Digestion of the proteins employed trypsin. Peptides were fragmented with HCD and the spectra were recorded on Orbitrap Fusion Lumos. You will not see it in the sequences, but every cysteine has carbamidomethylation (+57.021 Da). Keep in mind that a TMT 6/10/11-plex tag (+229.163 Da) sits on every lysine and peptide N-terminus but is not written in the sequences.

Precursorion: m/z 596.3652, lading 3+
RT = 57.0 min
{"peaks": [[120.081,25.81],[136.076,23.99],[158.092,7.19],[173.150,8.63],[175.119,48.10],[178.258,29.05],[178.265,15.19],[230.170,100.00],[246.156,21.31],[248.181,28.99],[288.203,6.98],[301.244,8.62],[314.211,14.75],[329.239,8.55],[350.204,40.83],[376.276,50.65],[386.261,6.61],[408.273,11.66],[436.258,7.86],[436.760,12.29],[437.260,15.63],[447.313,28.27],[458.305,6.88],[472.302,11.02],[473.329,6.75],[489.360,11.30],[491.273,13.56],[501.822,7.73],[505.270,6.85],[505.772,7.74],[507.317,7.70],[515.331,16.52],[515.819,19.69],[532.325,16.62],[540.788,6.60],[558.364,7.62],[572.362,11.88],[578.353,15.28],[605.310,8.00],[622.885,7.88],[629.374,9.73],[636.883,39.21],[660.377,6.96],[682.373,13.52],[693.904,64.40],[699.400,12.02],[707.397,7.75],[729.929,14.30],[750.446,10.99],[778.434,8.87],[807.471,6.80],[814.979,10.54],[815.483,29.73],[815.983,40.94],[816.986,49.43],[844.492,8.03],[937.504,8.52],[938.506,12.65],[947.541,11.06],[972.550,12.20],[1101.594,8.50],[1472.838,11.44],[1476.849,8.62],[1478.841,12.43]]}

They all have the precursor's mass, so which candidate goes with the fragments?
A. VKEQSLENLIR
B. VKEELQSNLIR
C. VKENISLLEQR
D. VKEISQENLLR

A.

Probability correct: 99%
Assigned peaks: 230.17 [cleaved tag] | 693.90 [b8^2] | 175.12 [y1] | 636.88 [b7^2] | 515.82 [b5^2] | 515.33 [y4] | 729.93 [y10^2] | 972.55 [y8] | 572.36 [b6^2] | 408.27 [b3^2] | 472.30 [b4^2] | 750.45 [b9^2] | 301.24 [a1] | 329.24 [b1] | 1101.59 [y9] | 844.49 [y7] | 158.09 [y1-NH3] | 288.20 [y2]
Further peaks fit a co-eluting peptide: RPTDYFAEMAK, charge 3, m/z 596.32; its peaks: 376.28 [y1] | 447.31 [y2] | 578.35 [y3] | 699.40 [b4] | 707.40 [y4] | 778.43 [y5]